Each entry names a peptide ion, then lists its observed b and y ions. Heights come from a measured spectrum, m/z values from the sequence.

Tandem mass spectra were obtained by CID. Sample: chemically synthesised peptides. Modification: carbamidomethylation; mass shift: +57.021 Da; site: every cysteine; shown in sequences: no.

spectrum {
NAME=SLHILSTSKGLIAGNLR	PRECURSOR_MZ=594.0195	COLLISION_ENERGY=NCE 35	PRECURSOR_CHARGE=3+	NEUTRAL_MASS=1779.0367
#m/z (Th)	rel. int. [%]	Annotation
175.119	2	y1
201.123	4	b2
226.137	2	b4 2+
230.137	1	y4 2+
265.656	1	y5 2+
282.679	1	b5 2+
288.203	2	y2
322.198	8	y6 2+
326.195	1	b6 2+
338.182	27	b3
402.246	4	y3
407.251	3	y8 2+
420.235	2	b8 2+
451.266	27	b4
459.267	53	y4
471.298	8	y9 2+
484.282	11	b9 2+
512.793	23	b10 2+
514.814	5	y10 2+
530.305	88	y5
564.350	26	b5
565.338	35	y11 2+
608.854	40	y12 2+
625.877	55	b12 2+
643.389	49	y6
651.382	10	b6
661.396	52	b13 2+
665.396	100	y13 2+
721.938	90	y14 2+
752.430	11	b7
756.473	7	y7
790.468	44	y15 2+
803.470	8	b16 2+
813.494	28	y8
839.462	7	b8
941.589	1	y9
967.557	7	b9
1024.579	5	b10
1028.621	1	y10
1129.669	1	y11
1137.663	10	b11
1216.701	1	y12
1250.747	1	b12
1329.785	1	y13
}

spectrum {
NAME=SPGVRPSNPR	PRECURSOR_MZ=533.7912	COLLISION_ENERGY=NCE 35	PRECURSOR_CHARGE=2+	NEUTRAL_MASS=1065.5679
#m/z (Th)	rel. int. [%]	Annotation
175.119	10	y1
185.092	5	b2
242.114	11	b3
249.145	1	b5 2+
272.172	21	y2
285.653	2	y5 2+
341.182	13	b4
341.188	13	b7 2+
363.704	5	y6 2+
386.215	5	y3
398.209	8	b8 2+
413.238	7	y7 2+
441.749	36	y8 2+
446.735	8	b9 2+
473.247	19	y4
490.275	29	y9 2+
497.283	53	b5
570.299	100	y5
594.336	1	b6
681.368	5	b7
726.401	11	y6
795.411	75	b8
825.469	1	y7
892.464	13	b9
}

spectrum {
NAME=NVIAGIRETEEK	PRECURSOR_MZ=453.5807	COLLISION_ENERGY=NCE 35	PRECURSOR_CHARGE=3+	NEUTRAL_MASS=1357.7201
#m/z (Th)	rel. int. [%]	Annotation
138.581	1	y2 2+
147.113	2	y1
203.103	1	y3 2+
214.119	100	b2
253.626	1	y4 2+
276.155	14	y2
318.148	1	y5 2+
327.203	26	b3
362.727	3	b7 2+
396.198	5	y6 2+
398.240	7	b4
405.198	1	y3
427.248	7	b8 2+
477.772	2	b9 2+
481.251	52	y8 2+
506.246	1	y4
516.770	98	y9 2+
542.293	7	b10 2+
568.345	1	b6
622.846	26	y11 2+
635.288	2	y5
724.446	1	b7
853.489	1	b8
904.473	1	y7
954.537	1	b9
961.495	1	y8
1032.532	1	y9
}

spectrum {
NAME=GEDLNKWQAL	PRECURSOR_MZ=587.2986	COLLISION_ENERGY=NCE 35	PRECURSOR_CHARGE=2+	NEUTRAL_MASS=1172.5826
#m/z (Th)	rel. int. [%]	Annotation
187.071	5	b2
203.139	32	y2
302.098	15	b3
323.190	4	y5 2+
329.164	1	b6 2+
331.198	10	y3
380.211	1	y6 2+
415.182	14	b4
422.203	2	b7 2+
436.753	2	y7 2+
486.233	30	b8 2+
494.267	6	y8 2+
517.277	20	y4
521.751	100	b9 2+
529.225	17	b5
558.788	12	y9 2+
645.372	18	y5
657.320	19	b6
759.415	36	y6
843.400	26	b7
872.499	6	y7
971.458	89	b8
987.526	11	y8
1042.495	12	b9
}